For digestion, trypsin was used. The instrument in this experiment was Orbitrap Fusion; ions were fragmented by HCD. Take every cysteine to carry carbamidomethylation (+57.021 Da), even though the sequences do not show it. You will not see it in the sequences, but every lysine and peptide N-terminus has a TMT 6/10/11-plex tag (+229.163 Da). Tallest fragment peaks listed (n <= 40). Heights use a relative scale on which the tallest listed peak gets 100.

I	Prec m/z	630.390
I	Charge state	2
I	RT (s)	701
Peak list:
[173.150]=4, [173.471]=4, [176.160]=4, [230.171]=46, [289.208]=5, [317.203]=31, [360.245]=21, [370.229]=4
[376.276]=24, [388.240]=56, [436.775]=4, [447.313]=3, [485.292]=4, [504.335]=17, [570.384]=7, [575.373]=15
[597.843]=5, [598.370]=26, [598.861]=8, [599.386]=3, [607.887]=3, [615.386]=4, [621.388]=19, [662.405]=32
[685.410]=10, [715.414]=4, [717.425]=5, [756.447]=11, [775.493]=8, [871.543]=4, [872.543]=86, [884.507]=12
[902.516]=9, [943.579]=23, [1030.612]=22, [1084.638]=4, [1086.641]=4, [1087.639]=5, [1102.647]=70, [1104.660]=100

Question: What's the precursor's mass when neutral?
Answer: With 1.00728 as the proton mass, (m/z − 1.00728) × 2 = 1258.765 Da.

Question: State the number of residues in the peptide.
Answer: 8 amino acid residues.

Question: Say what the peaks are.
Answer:
376.276: y1
504.335: y2
575.373: y3
662.405: y4
775.493: y5
872.543: y6
436.775: y6^2
943.579: y7
317.203: b1
388.240: b2
485.292: b3
685.410: b5
756.447: b6
884.507: b7
370.229: b2-H2O
289.208: a1
360.245: a2
621.388: parent-H2O^2
230.171: tag ion

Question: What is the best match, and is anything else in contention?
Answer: SAPISAQK
Reliability: near certain

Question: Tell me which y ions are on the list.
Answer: y1, y2, y3, y4, y5, y6 and y7.

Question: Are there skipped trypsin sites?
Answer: None were missed.

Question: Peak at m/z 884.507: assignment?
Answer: That peak, m/z 884.507, is b7: the first 7 residues (SAPISAQ), charge 1+.

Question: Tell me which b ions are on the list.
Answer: b1, b2, b3, b5, b6 and b7.